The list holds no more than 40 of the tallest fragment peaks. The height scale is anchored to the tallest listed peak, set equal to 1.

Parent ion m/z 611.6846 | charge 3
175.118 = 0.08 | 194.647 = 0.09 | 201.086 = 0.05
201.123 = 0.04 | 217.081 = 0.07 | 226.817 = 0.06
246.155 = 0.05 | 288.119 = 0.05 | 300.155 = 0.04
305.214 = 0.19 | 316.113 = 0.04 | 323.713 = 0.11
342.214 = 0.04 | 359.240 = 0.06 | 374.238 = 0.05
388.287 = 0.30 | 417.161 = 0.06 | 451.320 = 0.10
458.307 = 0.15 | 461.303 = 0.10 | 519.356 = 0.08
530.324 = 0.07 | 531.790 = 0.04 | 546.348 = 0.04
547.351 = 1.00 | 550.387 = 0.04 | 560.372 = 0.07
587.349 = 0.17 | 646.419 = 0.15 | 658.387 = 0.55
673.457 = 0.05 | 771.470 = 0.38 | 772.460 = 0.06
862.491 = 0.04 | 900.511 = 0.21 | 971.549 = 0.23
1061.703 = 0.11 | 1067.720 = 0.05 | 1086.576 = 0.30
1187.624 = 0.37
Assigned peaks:
y1 +R: 175.118
y2 +A: 246.155
y3 +L: 359.240
y4 +V: 458.307
y5 +E: 587.349
y6 +A: 658.387
y7 +I: 771.470
y8 +E: 900.511
y9 +A: 971.549
y10 +D: 1086.576
y11 +T: 1187.624
b2 +NK(tmtpro): 547.351
b3 +V: 646.419
b3^2: 323.713
b4^2 +T: 374.238
b5 +D: 862.491
b7^2 +AE: 531.790
y3-NH3: 342.214
b2-NH3: 530.324
a2: 519.356
int AE: 201.086
int VT: 201.123
int TD: 217.081
int TDA: 288.119
int AEV: 300.155
int DAE: 316.113
int TDAE: 417.161
whole tag: 305.214
Proposed sequence: NK(tmtpro)VTDAEIAEVLAR
Confidence: 0.99
Mods: a TMTpro tag on K2
Molecular formula: C73[13C]7H138N20[15N]2O26
Theoretical neutral mass: 1832.0328 Da
Error: -0.5 ppm
Matched intensity: 81%
Bonds covered: 12 of 13
Precursor neutral mass: 1832.032 Da
Order not shown by the fragments: N1-K2

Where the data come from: The enzyme used for digestion was trypsin. Source instrument: Orbitrap Fusion Lumos.